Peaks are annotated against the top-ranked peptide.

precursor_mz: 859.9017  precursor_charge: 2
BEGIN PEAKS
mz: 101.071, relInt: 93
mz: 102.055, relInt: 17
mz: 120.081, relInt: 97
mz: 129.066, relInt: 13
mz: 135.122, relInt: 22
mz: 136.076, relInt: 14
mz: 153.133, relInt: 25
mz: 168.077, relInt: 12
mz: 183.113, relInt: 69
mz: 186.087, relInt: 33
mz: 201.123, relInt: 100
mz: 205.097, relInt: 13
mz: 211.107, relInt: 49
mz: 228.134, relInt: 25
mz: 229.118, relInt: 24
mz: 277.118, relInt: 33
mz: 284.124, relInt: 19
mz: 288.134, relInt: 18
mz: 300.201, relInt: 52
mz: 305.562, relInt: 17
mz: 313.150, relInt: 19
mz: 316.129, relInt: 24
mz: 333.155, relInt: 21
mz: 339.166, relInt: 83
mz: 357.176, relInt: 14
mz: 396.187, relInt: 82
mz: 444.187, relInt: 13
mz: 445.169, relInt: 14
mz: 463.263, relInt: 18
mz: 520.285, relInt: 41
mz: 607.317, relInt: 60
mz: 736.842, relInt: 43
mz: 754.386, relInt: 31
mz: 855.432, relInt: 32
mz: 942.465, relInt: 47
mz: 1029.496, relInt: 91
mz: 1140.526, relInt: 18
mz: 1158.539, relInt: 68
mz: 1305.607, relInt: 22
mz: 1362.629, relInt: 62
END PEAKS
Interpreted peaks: y1 +K(+6) at 153.133, y2 +F at 300.201, y3 +Y at 463.263, y4 +G at 520.285, y5 +S at 607.317, y6 +F at 754.386, y7 +T at 855.432, y8 +S at 942.465, y9 +S at 1029.496, y10 +E at 1158.539, y11 +F at 1305.607, y12 +G at 1362.629, b2 +EV at 229.118, b3 +Q at 357.176, y1-18 at 135.122, y10-18 at 1140.526, y13-18^2 at 736.842, b2-18 at 211.107, b3-18 at 339.166, b4-18 at 396.187, a1 at 102.055, a2 at 201.123, internal QG at 186.087, internal GF at 205.097, internal VQ at 228.134, internal FE at 277.118, internal QGF at 333.155, Imm-Q at 101.071, Imm-F at 120.081, Imm-Y at 136.076
Top hit: EVQGFESSTFSGYFK(+6)
Conf.: 99%
Elemental formula: C73[13C]6H109N17O26
Calculated monoisotopic mass: 1717.7931 Da
Precursor mass error: -2.5 ppm
Matched intensity: 86%
Bonds covered: 13 of 14
Protein: Gelsolin (Gsn, P13020)
Residues: 146-160
Organism: Mus musculus
Neutral mass: 1717.789 Da

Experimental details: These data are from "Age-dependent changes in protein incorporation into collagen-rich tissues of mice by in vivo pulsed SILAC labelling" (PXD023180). organism=Mus musculus. Sample details: treatment: pulsed SILAC heavy lysine diet. Peptides were generated by digestion with trypsin. These are HCD spectra.